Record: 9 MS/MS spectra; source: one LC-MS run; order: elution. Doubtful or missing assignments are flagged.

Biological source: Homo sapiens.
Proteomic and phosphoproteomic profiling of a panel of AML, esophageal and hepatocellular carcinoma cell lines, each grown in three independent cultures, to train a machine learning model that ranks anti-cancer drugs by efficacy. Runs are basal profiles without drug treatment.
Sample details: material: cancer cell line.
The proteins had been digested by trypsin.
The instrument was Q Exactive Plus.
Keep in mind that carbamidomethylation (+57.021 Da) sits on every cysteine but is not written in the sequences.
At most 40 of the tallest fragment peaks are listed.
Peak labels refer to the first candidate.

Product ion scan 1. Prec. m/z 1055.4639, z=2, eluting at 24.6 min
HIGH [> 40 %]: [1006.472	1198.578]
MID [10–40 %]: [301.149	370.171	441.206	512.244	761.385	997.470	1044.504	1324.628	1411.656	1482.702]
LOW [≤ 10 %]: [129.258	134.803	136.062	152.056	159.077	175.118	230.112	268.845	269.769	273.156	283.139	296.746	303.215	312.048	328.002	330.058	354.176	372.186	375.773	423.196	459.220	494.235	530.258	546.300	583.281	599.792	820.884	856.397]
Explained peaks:
mz,ion
175.118,y1+ +R
303.215,y2+ +K
546.300,y5+ +GGE
761.385,y8+ +GSA
1044.504,y11+ +PGE
1198.578,y13+ +PG
599.792,y13++
159.077,b2+ +SA
230.112,b3+ +A
301.149,b4+ +A
372.186,b5+ +A
459.220,b6+ +S
530.258,b7+ +A
1324.628,y15-H3PO4+
1411.656,y16-H3PO4+
1482.702,y17-H3PO4+
820.884,y19-H3PO4++
856.397,y20-H3PO4++
283.139,b4-H2O+
354.176,b5-H2O+
441.206,b6-H2O+
512.244,b7-H2O+
583.281,b8-H2O+
273.156,a4+
1006.472,precursor-H3PO4++
Best candidate: SAAAASAASGS[+79.9663]PGPGEGSAGGEKR [high, 95%]
From protein: Transcription intermediary factor 1-beta (TRIM28, Q13263)
Taxon: Homo sapiens
Termini: one end was not made by the enzyme

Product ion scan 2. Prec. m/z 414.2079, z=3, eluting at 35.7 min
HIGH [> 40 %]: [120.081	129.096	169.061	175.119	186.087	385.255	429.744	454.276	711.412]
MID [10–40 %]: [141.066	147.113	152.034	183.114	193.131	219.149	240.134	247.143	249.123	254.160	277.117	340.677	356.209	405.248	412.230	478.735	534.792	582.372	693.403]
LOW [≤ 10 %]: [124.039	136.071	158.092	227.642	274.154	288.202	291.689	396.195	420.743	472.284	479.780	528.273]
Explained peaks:
mz,ion
175.119,y1+ +R
288.202,y2+ +L
385.255,y3+ +P
193.131,y3++
340.677,y5++ +KS[+79.9663]
478.735,y7++ +FE
528.273,y8++ +V
186.087,b2+ +GQ
454.276,y4-H3PO4+
227.642,y4-H3PO4++
582.372,y5-H3PO4+
291.689,y5-H3PO4++
711.412,y6-H3PO4+
356.209,y6-H3PO4++
396.195,y6-H2O++
429.744,y7-H3PO4++
169.061,b2-NH3+
158.092,a2+
219.149,int. VF-CO
247.143,int. VF
249.123,int. FE-CO
277.117,int. FE
120.081,immonium F
Best candidate: GQVFEKS[+79.9663]PLR [very high, 99%]
From protein: Large ribosomal subunit protein eL20 (RPL18A, Q02543)
Taxon: Homo sapiens
Termini: one end was not made by the enzyme

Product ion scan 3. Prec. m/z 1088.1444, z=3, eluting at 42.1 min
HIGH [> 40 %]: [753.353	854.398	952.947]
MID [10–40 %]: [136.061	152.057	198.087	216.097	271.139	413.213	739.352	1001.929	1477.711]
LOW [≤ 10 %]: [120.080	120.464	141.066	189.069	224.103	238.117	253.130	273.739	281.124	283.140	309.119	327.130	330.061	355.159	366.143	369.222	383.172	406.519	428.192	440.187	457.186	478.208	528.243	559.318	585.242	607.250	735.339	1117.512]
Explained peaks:
mz,ion
413.213,y3+ +HEK
528.243,y4+ +D
753.353,y6+ +PQ
854.398,y7+ +T
1477.711,y13+
739.352,y13++
1001.929,y18++
216.097,b3+ +GTG
735.339,y6-H2O+
952.947,y18-H3PO4++
1117.512,y22-H3PO4++
141.066,b2-H2O+
198.087,b3-H2O+
457.186,b5-H2O+
585.242,b7-H2O+
189.069,int. GM
283.140,int. QPG
607.250,int. PQDHE
120.080,immonium F
Best candidate: GTGMQGASIQGGSQPGGFS[+79.9663]PGQNQVTPQDHEK [high, 90%]
From protein: Cleavage stimulation factor subunit 2 (CSTF2, P33240)
Taxon: Homo sapiens
Termini: one end was not made by the enzyme

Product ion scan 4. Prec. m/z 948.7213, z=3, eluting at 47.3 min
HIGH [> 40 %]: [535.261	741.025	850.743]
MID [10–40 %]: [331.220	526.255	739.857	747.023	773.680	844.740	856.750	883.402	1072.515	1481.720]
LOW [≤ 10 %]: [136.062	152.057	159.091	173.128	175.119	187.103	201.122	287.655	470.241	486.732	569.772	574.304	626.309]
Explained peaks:
mz,ion
175.119,y1+ +R
331.220,y2+ +R
574.304,y4+ +QD
287.655,y4++
486.732,y7++ +PWD
535.261,y8++ +P
526.255,y8-H2O++
569.772,y9-H3PO4++
626.309,y10-H3PO4++
1072.515,b10-H3PO4+
159.091,immonium W
Best candidate: LTDPHRAPS[+79.9663]DTGS[+79.9663]LS[+79.9663]PPWDQDRR [low, 40%] or LT[+79.9663]DPHRAPSDTGS[+79.9663]LS[+79.9663]PPWDQDRR [very low, 20%] or LTDPHRAPS[+79.9663]DT[+79.9663]GSLS[+79.9663]PPWDQDRR [very low, 10%] or LT[+79.9663]DPHRAPSDT[+79.9663]GSLS[+79.9663]PPWDQDRR [very low, 10%]
From protein: Melanoma inhibitory activity protein 2 (MIA2, Q96PC5)
Taxon: Homo sapiens

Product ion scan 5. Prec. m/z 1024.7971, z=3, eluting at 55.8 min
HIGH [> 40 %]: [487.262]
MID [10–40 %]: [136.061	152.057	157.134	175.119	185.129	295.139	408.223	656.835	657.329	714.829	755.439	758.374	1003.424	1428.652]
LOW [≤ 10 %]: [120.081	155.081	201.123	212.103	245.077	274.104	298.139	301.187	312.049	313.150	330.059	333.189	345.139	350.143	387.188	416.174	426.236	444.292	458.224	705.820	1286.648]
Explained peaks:
mz,ion
175.119,y1+ +R
333.189,y3+ +GT
487.262,y5+ +PG
1003.424,y9+
1428.652,y14+
714.829,y14++
185.129,b2+ +AI
387.188,b4+ +SD
458.224,b5+ +A
758.374,y8-H3PO4+
705.820,y14-H2O++
157.134,a2+
155.081,int. PG
201.123,int. IS
212.103,int. PGG
274.104,int. SDA
313.150,int. TPGG
345.139,int. SDAA
350.143,int. PHD
426.236,int. PGGTL
120.081,immonium F
Best candidate: AISDAAQLPHDYCTTPGGTLFSTT[+79.9663]PGGTR [low, 40%] or AISDAAQLPHDYCTTPGGTLFS[+79.9663]TTPGGTR [very low, 35%] or AISDAAQLPHDYCTTPGGTLFST[+79.9663]TPGGTR [very low, 15%]
From protein: Eukaryotic translation initiation factor 4E-binding protein 2 (EIF4EBP2, Q13542)
Taxon: Homo sapiens

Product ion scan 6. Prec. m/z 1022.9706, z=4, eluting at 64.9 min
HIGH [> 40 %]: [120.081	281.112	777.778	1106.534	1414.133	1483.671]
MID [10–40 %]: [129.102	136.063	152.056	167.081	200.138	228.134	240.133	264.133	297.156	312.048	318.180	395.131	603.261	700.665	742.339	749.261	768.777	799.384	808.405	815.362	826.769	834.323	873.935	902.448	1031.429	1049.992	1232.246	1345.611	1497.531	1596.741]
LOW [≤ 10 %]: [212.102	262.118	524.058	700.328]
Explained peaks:
mz,ion
815.362,y7+
1031.429,y9+ +TD
1483.671,y13+
742.339,y13++
1596.741,y14+ +I
1232.246,y32+++
228.134,b2+ +NL
395.131,b3+ +S[+79.9663]
129.102,y1-H2O+
297.156,b3-H3PO4+
808.405,b8-H3PO4+
200.138,a2+
120.081,immonium F
Best candidate: NLS[+79.9663]PPSMVVQKPDYLNDFTHEIPNIQTDSYESMAK [low, 60%]

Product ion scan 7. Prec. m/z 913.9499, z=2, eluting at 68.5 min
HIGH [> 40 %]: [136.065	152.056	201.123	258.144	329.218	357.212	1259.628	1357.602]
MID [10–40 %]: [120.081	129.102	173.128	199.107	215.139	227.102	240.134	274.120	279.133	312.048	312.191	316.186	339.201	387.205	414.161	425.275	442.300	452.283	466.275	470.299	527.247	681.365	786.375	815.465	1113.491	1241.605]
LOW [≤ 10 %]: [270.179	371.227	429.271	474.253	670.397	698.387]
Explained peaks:
mz,ion
474.253,y4+
1113.491,y10+
1357.602,y12+ +PF
201.123,b2+ +SL
258.144,b3+ +G
357.212,b4+ +V
470.299,b5+ +L
815.465,b8+ +PFT
1259.628,y12-H3PO4+
240.134,b3-H2O+
339.201,b4-H2O+
452.283,b5-H2O+
173.128,a2+
329.218,a4+
442.300,a5+
199.107,int. PE-CO
215.139,int. TL
227.102,int. PE
270.179,int. LGV
120.081,immonium F
Best candidate: SLGVLPFTLNSGS[+79.9663]PEKT [moderate, 65%] or SLGVLPFTLNS[+79.9663]GSPEKT [very low, 20%]
From protein: Condensin-2 complex subunit D3 (NCAPD3, P42695)
Taxon: Homo sapiens

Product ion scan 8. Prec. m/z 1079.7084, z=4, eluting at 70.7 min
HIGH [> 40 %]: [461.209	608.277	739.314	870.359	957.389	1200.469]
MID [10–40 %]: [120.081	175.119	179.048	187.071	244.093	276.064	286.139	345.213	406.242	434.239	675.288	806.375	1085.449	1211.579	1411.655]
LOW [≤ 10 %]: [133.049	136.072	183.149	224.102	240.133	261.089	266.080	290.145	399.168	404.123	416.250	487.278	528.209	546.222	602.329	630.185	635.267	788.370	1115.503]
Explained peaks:
mz,ion
175.119,y1+ +R
290.145,y2+ +D
461.209,y4+ +GN
608.277,y5+ +F
739.314,y6+ +M
870.359,y7+ +M
957.389,y8+ +S
1085.449,y9+ +Q
1200.469,y10+ +D
187.071,b2+ +EG
286.139,b3+ +V
546.222,b5+ +ME
806.375,b7+ +FL
399.168,b4-H2O+
528.209,b5-H2O+
788.370,b7-H2O+
244.093,int. DQ
261.089,int. ME
276.064,int. DC
404.123,int. CDQ
120.081,immonium F
Best candidate: EGVMEFLLANH[+15.9949]PLDCPICDQGGECDLQDQSMMFGNDR selected as M+1 [moderate, 65%] or EGVMEFLLANHP[+15.9949]LDCPICDQGGECDLQDQSMMFGNDR selected as M+1 [very low, 10%] or EGVMEFLLANHPLDCP[+15.9949]ICDQGGECDLQDQSMMFGNDR selected as M+1 [very low, 10%]
From protein: NADH-ubiquinone oxidoreductase 75 kDa subunit, mitochondrial (NDUFS1, P28331)
Taxon: Homo sapiens

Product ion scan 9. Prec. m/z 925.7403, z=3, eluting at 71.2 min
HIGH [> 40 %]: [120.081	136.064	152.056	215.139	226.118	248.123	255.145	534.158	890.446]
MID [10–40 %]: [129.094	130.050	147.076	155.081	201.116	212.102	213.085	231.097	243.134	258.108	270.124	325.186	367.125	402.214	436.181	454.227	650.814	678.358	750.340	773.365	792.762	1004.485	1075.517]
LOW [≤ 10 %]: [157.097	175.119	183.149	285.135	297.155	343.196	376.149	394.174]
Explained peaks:
mz,ion
255.145,y2+ +HV
402.214,y3+ +F
678.358,y5+ +YL
890.446,y7+ +PD
1004.485,y8+ +N
1075.517,y9+ +A
650.814,y11++ +PQ
258.108,b3+ +EAG
454.227,b5-H3PO4+
212.102,int. GGP
297.155,int. PQA
376.149,int. PDY
773.365,int. PDYLFH
120.081,immonium F
Best candidate: EAGLT[+79.9663]PSPGDPMAGGGPQANPDYLFHV [low, 50%] or EAGLTPS[+79.9663]PGDPMAGGGPQANPDYLFHV [low, 40%]
From protein: Ras-related protein Rab-44 (RAB44, Q7Z6P3)
Taxon: Homo sapiens